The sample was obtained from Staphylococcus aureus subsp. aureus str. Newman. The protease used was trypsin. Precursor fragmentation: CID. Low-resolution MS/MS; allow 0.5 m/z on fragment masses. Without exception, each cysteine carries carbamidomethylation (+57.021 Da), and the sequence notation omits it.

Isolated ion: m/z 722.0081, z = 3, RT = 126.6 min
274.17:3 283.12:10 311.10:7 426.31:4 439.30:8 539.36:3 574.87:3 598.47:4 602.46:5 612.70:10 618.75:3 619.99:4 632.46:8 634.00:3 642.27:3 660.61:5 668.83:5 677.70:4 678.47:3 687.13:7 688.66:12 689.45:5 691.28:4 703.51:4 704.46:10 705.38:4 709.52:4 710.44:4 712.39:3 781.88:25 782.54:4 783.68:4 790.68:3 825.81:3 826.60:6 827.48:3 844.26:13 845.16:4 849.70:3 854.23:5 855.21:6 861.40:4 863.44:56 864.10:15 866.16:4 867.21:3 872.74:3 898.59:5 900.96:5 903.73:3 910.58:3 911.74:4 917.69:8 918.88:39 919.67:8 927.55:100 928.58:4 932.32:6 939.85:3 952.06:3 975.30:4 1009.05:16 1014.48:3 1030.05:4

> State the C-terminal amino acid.
The residue is lysine (K).

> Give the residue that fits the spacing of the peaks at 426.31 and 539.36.
gap=113.05; residue=leucine or isoleucine (L/I); residue mass=113.08

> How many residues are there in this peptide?
Number of residues: 17.

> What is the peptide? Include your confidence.
- FYQYWLDHIDEDLAEAK[Label:13C(6)15N(2)], probability 0.99

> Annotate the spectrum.
426.31 is y4+; 539.36 is y5+; 898.59 is y8+; 574.87 is y10++; 632.46 is y11++; 688.66 is y12++; 781.88 is y13++; 863.44 is y14++; 927.55 is y15++; 1009.05 is y16++; 311.10 is b2+; 439.30 is b3+; 612.70 is y15-H2O+++; 283.12 is a2+; 918.88 is y15-H2O++ or y15-NH3++